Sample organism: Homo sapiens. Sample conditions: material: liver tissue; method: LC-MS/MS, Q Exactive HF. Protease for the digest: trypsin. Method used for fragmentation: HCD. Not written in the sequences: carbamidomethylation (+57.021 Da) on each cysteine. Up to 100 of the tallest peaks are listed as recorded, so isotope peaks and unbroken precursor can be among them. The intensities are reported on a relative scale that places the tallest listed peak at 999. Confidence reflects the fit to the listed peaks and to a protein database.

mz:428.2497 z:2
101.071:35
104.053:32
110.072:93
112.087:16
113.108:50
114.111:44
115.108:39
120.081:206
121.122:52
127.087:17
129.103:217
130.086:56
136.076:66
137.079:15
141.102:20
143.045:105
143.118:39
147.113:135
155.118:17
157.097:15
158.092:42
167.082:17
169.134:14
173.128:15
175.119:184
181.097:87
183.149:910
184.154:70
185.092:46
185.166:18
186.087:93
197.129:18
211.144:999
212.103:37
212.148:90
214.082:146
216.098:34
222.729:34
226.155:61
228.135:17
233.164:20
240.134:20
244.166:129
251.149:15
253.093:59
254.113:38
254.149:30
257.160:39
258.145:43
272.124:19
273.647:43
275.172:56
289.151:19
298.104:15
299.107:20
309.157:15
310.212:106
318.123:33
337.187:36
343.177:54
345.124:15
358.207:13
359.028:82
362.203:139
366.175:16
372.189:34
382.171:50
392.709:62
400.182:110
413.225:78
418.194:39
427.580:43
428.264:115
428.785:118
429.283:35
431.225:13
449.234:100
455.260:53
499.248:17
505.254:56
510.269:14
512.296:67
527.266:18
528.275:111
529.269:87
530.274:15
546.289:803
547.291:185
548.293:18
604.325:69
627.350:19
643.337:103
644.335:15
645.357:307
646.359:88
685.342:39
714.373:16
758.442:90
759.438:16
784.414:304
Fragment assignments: 147.113 y1+ +K, 275.172 y2+ +Q, 362.203 y3+ +S, 449.234 y4+ +S, 546.289 y5+ +P, 273.647 y5++, 645.357 y6+ +V, 758.442 y7+ +L, 211.144 b2+ +PL, 310.212 b3+ +V, 129.103 y1-H2O+, 130.086 y1-NH3+, 257.160 y2-H2O+, 258.145 y2-NH3+, 431.225 y4-H2O+, 528.275 y5-H2O+, 627.350 y6-H2O+, 183.149 a2+, 157.097 int(PS-CO), 167.082 int(PS-H2O), 169.134 int(VP-CO), 185.092 int(PS), 197.129 int(VP), 216.098 int(SQ), 254.113 int(PSS-H2O), 272.124 int(PSS), 400.182 int(PSSQ), 101.071 imm Q, 184.154 a2+ isotope, 212.148 b2+ isotope, 547.291 y5+ isotope, 548.293 y5+ 2nd isotope, 646.359 y6+ isotope
Match: PLVPSSQK - confident, 99%
Mods: none; Theoretical neutral mass: 854.4862 Da; Neutral mass: 854.485 Da; Residues the ladder does not order: none